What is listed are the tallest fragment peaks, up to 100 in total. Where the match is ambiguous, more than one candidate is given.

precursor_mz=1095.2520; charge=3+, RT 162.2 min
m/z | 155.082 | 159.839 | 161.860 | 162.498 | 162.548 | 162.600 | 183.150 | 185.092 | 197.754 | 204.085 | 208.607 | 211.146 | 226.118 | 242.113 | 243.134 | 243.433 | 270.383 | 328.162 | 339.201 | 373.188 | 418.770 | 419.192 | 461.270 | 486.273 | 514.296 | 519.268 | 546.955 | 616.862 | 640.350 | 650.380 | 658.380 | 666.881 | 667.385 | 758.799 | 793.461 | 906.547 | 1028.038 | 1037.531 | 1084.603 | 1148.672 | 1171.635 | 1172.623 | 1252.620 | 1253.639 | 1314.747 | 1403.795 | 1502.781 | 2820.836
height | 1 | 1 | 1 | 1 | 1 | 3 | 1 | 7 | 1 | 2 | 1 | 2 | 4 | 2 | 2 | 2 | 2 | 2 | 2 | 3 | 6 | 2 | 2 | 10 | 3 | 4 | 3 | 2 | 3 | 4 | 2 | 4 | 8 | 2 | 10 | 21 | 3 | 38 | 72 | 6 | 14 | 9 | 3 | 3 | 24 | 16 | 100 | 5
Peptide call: LPQFPPLILETTASATTPSFSPPQTTVTNVK (prob. 90%)
Explained intensity: 65%
Cleavages seen: 10 of 30
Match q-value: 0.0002
Precursor neutral mass: 3282.734 Da
Order taken from the database: L1-P2, P5-L7, L9-E10, T11-T17, P18-F20, P22-V27, T28-K31
Ions assigned: y14+ at 1502.781, y10+ at 1084.603, b8+ at 906.547, b13-H2O+ at 1403.795, y11+ at 1171.635, b4+ at 486.273, b7+ at 793.461, int PS at 185.092, b10+ at 1148.672, int PQ at 226.118, int PQF at 373.188, y4+ at 461.270, int PSFS at 419.192, b3+ at 339.201, b2+ at 211.146, int LE at 243.134, a2+ at 183.150

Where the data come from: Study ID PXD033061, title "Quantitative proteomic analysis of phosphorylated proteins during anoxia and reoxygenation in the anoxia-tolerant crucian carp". The sample was prepared from Carassius carassius. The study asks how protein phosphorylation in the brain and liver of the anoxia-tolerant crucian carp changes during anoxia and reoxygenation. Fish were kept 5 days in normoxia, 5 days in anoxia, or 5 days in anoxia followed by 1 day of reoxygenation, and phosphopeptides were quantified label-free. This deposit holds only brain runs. The sample: material: brain; extract: phosphopeptides (TiO2 enrichment). The enzyme used for digestion was trypsin. The instrument was Q Exactive.